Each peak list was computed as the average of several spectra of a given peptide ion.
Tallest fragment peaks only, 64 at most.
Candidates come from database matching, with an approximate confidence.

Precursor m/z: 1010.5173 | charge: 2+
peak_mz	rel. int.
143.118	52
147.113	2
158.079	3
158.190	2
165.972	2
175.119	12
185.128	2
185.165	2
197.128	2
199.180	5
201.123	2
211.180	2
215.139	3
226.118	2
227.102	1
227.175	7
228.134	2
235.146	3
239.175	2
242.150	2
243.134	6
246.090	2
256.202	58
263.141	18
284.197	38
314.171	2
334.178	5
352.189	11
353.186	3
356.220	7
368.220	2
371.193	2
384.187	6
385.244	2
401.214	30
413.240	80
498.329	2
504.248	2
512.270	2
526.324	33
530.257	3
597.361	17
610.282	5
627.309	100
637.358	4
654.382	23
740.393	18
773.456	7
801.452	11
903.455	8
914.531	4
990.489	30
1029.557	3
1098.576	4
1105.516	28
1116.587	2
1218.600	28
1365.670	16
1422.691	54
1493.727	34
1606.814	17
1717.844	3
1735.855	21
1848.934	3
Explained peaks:
y(1) 175.119
y(3) 401.214
y(4) 530.257
y(5) 627.309
y(6) 740.393
y(7) 903.455
y(8) 990.489
y(9) 1105.516
y(10) 1218.600
y(11) 1365.670
y(12) 1422.691
y(13) 1493.727
y(14) 1606.814
y(15) 1735.855
y(16) 1848.934
y(3)-17 384.187
y(5)-17 610.282
y(15)-18 1717.844
b(6)-18 637.358
LA internal 185.128
LE-28 internal 215.139
PE internal 227.102
LAG internal 242.150
LE internal 243.134
ELA internal 314.171
LEL internal 356.220
ELAG internal 371.193
Possible sequences:
1) (cm)-ILELAGFLDSYIPEPER (99%)
PTMs: carboxymethylation on the N-terminus | Bond coverage: 15 of 16

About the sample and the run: Sampled organism(s): Escherichia coli. Fragmentation: HCD.